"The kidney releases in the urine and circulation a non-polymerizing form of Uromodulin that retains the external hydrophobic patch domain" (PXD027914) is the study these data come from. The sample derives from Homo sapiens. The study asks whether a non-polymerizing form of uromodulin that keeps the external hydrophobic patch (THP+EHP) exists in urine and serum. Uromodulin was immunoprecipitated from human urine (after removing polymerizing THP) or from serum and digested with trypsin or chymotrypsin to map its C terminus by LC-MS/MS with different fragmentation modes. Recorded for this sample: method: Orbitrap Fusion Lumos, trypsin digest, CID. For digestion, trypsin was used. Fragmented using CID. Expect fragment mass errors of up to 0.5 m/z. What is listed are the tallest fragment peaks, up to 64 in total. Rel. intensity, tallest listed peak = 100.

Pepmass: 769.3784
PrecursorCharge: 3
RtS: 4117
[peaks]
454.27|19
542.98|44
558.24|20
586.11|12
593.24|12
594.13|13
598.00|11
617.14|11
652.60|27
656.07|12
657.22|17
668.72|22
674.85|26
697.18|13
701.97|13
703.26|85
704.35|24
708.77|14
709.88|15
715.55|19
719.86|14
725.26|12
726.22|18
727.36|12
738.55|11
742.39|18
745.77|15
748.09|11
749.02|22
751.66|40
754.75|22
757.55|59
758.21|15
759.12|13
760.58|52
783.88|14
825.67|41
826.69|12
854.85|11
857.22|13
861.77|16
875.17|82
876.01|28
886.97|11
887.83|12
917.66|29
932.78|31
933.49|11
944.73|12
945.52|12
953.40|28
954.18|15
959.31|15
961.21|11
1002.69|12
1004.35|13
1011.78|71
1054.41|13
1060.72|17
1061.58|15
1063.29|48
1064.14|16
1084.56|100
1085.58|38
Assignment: LAGKPTHVNVSVVM[Oxidation]AEVDGTCY (confidence 0.90)
Calculated mass: 2305.1083 Da; Precursor mass error: +2.2 ppm; Intensity explained: 23%; Organism: Homo sapiens; Observed mass: 2305.113 Da
Ion assignments:
y5 558.24
y6 657.22
b16++ 825.67
y8 857.22
b17++ 875.17
b18++ 932.78
b19++ 961.21
y9 1004.35
b20++ 1011.78
b21++ 1063.29